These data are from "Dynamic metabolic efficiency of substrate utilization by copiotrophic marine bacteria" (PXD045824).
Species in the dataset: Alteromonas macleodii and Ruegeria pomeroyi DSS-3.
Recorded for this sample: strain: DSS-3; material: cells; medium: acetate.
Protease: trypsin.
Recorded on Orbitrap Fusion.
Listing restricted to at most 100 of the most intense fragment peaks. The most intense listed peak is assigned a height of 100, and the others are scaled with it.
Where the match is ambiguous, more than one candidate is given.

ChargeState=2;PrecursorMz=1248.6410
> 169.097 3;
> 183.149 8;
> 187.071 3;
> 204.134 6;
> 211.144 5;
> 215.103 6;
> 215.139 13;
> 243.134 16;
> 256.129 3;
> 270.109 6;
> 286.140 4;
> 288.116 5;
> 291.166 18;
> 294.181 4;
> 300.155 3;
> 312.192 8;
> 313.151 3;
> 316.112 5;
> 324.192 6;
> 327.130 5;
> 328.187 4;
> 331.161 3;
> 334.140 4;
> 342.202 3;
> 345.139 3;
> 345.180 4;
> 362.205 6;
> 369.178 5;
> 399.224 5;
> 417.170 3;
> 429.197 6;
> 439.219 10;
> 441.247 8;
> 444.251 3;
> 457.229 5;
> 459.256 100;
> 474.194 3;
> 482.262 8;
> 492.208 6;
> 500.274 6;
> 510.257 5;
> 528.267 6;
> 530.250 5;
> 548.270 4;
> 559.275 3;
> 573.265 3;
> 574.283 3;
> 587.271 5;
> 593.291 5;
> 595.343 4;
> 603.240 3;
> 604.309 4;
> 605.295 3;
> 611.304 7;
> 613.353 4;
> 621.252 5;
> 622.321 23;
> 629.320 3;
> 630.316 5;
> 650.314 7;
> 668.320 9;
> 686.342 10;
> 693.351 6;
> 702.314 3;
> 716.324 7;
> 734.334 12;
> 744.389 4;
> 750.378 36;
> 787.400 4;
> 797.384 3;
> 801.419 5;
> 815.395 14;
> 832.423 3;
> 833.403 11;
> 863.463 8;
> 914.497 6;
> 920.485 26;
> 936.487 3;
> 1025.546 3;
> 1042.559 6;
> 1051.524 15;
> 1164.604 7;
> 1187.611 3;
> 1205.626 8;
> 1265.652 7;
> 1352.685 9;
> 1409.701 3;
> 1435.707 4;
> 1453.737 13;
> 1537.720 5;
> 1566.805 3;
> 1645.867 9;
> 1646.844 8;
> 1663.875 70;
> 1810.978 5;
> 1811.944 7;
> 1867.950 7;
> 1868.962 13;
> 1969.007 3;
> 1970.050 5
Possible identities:
1. ELVDATGFPITSTLMGLGAYPASGK, confident
Formula: C112H178N26O36S
Calculated mass: 2495.2618 Da
Mass error: +2.3 ppm
Intensity explained: 73%
Backbone bonds with an ion: 22 of 24
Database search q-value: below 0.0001
Observed mass: 2495.267 Da
Fragment matches: 459.256: y5, 1663.875: y17, 750.378: y8, 920.485: y10, 622.321: y6, 291.166: y3, 243.134: b2, 1051.524: y11, 815.395: b8-H2O, 215.139: a2, 1453.737: y15, 1868.962: y19 13C, 833.403: b8, 686.342: b7, 439.219: b4-H2O, 1352.685: y14, 668.320: b7-H2O, 1645.867: y17-H2O, 863.463: y9, 312.192: int(PIT), 183.149: int(PI-CO), 441.247: y5-H2O, 1646.844: y17-NH3, 1164.604: y12, 611.304: b6-H2O, 1265.652: y13, 1867.950: y19, 500.274: a5, 693.351: y7, 215.103: int(VD), 528.267: b5, 204.134: y2, 324.192: b3-H2O, 362.205: y4, 399.224: int(LVDA), 457.229: b4, 211.144: int(PI), 510.257: b5-H2O, 286.140: int(VDA), 345.180: y4-NH3, 328.187: int(LVD), 294.181: int(PIT-H2O), 613.353: int(PITSTL), 604.309: y6-H2O, 187.071: int(DA), 256.129: int(PAS), 313.151: int(PASG), 629.320: b6, 1969.007: y20, 345.139: int(DATG), 169.097: int(PA), 1566.805: y16, 605.295: y6-NH3, 342.202: b3